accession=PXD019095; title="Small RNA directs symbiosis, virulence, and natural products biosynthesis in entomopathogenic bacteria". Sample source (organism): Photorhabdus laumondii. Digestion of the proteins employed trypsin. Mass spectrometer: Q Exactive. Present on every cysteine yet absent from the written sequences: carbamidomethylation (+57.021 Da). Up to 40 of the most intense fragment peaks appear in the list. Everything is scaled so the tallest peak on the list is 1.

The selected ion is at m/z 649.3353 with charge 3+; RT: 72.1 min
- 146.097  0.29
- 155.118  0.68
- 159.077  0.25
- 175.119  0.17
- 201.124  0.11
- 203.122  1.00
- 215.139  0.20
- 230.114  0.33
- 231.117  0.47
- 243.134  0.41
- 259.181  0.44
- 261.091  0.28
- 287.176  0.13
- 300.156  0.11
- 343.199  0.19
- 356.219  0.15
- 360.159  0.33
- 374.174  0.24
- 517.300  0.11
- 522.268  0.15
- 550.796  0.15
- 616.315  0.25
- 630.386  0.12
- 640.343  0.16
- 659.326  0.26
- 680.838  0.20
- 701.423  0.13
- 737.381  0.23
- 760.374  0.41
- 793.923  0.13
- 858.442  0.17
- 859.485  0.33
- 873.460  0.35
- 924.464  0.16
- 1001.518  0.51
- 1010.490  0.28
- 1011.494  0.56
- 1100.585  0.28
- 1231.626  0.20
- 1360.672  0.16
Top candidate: VMELLEMVQLTHFAER
Confidence in the match: 0.99
Calculated monoisotopic mass: 1944.9801 Da
Precursor mass error: +2.0 ppm
Matched intensity: 62%
Cleavages seen: 12 of 15
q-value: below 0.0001
Protein: Sulfate/thiosulfate import ATP-binding protein CysA (cysA, Q7N6Z2)
Taxon: Photorhabdus laumondii
Measured neutral mass: 1944.984 Da
Order not shown by the fragments: V1-M2, F13-E15
Labelled peaks: 175.119 [y1 +R] | 522.268 [y4 +FAE] | 659.326 [y5 +H] | 760.374 [y6 +T] | 873.460 [y7 +L] | 1001.518 [y8 +Q] | 1100.585 [y9 +V] | 550.796 [y9 2+] | 1231.626 [y10 +M] | 616.315 [y10 2+] | 1360.672 [y11 +E] | 680.838 [y11 2+] | 737.381 [y12 2+ +L] | 793.923 [y13 2+ +L] | 858.442 [y14 2+ +E] | 231.117 [b2 +VM] | 360.159 [b3 +E] | 203.122 [a2] | 215.139 [int(LT)] | 243.134 [int(EL)] | 261.091 [int(ME)] | 343.199 [int(QLT)] | 356.219 [int(ELL)] | 374.174 [int(MEL)]